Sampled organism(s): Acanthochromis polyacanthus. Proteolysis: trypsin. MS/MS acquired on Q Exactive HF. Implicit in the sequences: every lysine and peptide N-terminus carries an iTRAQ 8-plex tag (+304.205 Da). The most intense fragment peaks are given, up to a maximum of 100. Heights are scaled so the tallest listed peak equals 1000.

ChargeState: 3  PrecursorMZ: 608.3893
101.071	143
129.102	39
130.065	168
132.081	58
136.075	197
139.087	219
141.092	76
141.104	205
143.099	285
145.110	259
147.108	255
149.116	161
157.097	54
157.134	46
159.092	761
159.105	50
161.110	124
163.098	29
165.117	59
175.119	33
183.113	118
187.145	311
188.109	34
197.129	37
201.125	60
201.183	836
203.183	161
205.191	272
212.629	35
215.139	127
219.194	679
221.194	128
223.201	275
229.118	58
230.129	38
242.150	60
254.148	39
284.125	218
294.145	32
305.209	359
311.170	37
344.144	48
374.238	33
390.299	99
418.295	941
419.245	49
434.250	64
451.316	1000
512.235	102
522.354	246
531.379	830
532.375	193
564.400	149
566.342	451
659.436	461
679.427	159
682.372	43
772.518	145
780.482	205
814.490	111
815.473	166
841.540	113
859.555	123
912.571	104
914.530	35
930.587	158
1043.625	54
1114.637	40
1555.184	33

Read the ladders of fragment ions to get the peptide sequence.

With a charge of 3+, the precursor at m/z 608.3893 amounts to 1822.146 Da as a neutral molecule.

y series, C-terminal end first, starting from the mass of water plus a proton (19.018):
y1 451.316: +432.298 = K(+304.21)
y2 566.342: +115.026 = D
y3 679.427: +113.085 = L/I
Between the last y ion and the whole peptide (MH+): 1143.73 = a gap (residues unknown)

Stepping through the b ions from the N-terminus, beginning from a proton (1.007):
b1 418.295: +417.288 = L/I with the terminal +304.21
b2 531.379: +113.084 = L/I
b3 659.436: +128.057 = Q
b4 772.518: +113.082 = L/I
b5 859.555: +87.037 = S
b6 930.587: +71.032 = A

From b 930.587, y 679.427 and the neutral mass: 214.15 = possibly L/I + T (order not shown)

So far the sequence reads LLQLSA[214.15 Da]LDK, with masses in place of the unread parts. Leu and Ile weigh the same, so both are written L.

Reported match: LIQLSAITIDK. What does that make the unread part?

Gap 214.15 -> IT (214.132)
Calculated mass 1822.139 Da; observed 1822.146 Da.

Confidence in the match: 0.99
Identified fragments: 101.07 is Q immonium, 305.21 is whole tag, 390.30 is a1, 418.30 is b1, 451.32 is y1, 531.38 is b2, 566.34 is y2, 659.44 is b3, 679.43 is y3, 772.52 is b4, 841.54 is b5-H2O, 859.56 is b5, 912.57 is b6-H2O, 930.59 is b6